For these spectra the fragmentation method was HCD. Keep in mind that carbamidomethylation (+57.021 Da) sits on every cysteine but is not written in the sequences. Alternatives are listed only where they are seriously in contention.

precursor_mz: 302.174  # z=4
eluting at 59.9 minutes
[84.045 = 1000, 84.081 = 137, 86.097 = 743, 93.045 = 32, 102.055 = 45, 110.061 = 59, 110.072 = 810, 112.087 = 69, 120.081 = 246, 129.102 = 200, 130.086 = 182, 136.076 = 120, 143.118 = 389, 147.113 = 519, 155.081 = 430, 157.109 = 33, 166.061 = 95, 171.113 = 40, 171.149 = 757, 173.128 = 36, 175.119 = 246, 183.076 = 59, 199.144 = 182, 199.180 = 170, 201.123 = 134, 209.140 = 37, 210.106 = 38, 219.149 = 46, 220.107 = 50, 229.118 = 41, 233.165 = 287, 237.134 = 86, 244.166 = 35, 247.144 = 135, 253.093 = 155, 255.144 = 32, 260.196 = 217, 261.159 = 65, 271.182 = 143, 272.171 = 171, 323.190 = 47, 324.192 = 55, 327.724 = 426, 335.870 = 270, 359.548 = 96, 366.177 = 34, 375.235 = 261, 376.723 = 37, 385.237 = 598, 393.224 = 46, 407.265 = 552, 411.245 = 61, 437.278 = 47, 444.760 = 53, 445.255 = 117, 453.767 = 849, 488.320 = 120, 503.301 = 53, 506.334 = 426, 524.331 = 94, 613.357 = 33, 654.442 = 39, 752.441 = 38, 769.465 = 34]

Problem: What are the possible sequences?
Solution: EAVHDLLRPR (99%)

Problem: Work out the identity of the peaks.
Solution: 175.119 = y1, 272.171 = y2, 271.182 = y4^2, 654.442 = y5, 327.724 = y5^2, 769.465 = y6, 385.237 = y6^2, 453.767 = y7^2, 503.301 = y8^2, 335.870 = y8^3, 359.548 = y9^3, 157.109 = y1-H2O, 255.144 = y2-NH3, 411.245 = y3-NH3, 524.331 = y4-NH3, 752.441 = y6-NH3, 376.723 = y6-NH3^2, 444.760 = y7-H2O^2, 445.255 = y7-NH3^2, 183.076 = b2-H2O, 210.106 = b4-H2O^2, 102.055 = a1, 366.177 = internal HDL, 84.045 = immonium E-H2O, 86.097 = immonium L/I, 110.072 = immonium H, 112.087 = immonium R-NH3

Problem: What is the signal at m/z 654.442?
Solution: Ion y5 is the peak at m/z 654.442: the last 5 residues (LLRPR), charge 1+.

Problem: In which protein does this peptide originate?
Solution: Beta-parvin (PARVB, Q9HBI1), residues 154 to 163.